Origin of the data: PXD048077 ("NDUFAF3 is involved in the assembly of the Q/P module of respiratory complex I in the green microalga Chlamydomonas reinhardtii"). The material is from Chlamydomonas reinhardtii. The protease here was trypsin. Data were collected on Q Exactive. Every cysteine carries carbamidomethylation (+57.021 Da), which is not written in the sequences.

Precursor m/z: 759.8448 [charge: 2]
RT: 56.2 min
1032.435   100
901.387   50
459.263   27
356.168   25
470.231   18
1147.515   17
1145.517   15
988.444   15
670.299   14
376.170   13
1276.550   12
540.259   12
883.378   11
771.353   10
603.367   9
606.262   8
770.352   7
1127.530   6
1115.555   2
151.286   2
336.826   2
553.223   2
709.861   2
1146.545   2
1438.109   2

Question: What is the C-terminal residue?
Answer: Arginine [R].

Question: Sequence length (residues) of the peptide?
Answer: 12 residues in total.

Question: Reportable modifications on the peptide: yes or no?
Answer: None to report.

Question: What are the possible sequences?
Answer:
1) ELMIMMTEMFSR - 0.99

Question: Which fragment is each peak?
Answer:
356.17 → b3-H2O
376.17 → int MIM
540.26 → y4
770.35 → y6
883.38 → y7-H2O
901.39 → y7
1032.44 → y8
1145.52 → y9
1276.55 → y10

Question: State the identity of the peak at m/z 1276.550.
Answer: The ion y10 accounts for m/z 1276.550: the last 10 residues (MIMMTEMFSR), charge 1+.

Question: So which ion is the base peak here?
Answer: m/z 1032.435 is due to y8, that is, the last 8 residues (MMTEMFSR), charge 1+.